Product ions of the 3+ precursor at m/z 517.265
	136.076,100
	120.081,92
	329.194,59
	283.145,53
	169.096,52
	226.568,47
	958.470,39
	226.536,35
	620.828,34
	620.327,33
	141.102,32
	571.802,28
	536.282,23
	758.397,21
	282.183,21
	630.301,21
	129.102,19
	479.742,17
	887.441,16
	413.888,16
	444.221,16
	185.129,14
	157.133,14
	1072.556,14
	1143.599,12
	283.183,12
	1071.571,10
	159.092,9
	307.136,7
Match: FYPALAEKWDGPR
ID confidence: confident, 99%
Elemental formula: C74H104N18O19
Calculated mass: 1548.7725 Da
Bonds covered: 9 of 12
Source protein: ABC-type dipeptide transport system, periplasmic component (Ferpe_1837, H9UEE5)
Residues: 79-91
Neutral mass: 1548.773 Da
Peak annotations:
- Y immonium, 136.076
- F immonium, 120.081
- y(3), 329.194
- a(2), 283.145
- internal PA, 169.096
- y(8), 958.470
- y(11)++ isotope, 620.828
- y(11)++, 620.327
- internal PA-CO, 141.102
- y(10)++, 571.802
- y(9)++, 536.282
- y(6), 758.397
- internal PAL, 282.183
- y(5), 630.301
- y(8)++, 479.742
- y(7), 887.441
- y(11)+++, 413.888
- y(4), 444.221
- internal AL, 185.129
- internal AL-CO, 157.133
- y(9), 1071.571
- W immonium, 159.092
- y(5)-NH3++, 307.136

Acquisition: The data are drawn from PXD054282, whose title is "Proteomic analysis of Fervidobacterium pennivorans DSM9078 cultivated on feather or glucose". organism=Fervidobacterium pennivorans DSM 9078. Conditions of this sample: strain: DSM 9078; genome: CP003260. Protein cleavage by trypsin. Note that the instrument was Orbitrap Exploris 480.